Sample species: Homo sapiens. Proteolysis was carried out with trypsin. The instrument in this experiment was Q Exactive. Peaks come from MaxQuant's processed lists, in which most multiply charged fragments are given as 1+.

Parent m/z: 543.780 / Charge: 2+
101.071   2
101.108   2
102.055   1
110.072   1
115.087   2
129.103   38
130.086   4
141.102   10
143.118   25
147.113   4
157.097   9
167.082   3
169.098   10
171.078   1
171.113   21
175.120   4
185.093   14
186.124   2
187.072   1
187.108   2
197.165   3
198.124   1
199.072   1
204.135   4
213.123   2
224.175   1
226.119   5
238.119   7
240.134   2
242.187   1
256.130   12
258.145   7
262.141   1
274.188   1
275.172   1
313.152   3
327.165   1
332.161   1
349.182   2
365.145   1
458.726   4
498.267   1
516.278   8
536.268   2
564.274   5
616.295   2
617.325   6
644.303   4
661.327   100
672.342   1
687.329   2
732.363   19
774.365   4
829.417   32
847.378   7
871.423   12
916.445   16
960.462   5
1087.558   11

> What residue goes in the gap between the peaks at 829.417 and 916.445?
The two peaks differ by 87.028; this matches serine (S), residue mass 87.032.

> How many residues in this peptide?
Length: 11 residues.

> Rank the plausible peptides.
- AVSPAPQSSSR (99%)

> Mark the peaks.
y1+ at 175.120 | y3+ at 349.182 | y5+ at 564.274 | y6+ at 661.327 | y7+ at 732.363 | y8+ at 829.417 | y9+ at 916.445 | y9++ at 458.726 | b2+ at 171.113 | b3+ at 258.145 | y3-NH3+ at 332.161 | y6-NH3+ at 644.303 | b3-H2O+ at 240.134 | a2+ at 143.118 | internal PA-CO at 141.102 | internal SP-CO at 157.097 | internal SP-H2O at 167.082 | internal PA at 169.098 | internal SP at 185.093 | internal VS at 187.108 | internal PQ-CO at 198.124 | internal PQ at 226.119 | internal SPA-H2O at 238.119 | internal SPA at 256.130 | internal PQS at 313.152 | imm. Q at 101.071

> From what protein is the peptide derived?
Ubiquitin carboxyl-terminal hydrolase 36 (USP36, Q9P275), residues 740 to 750.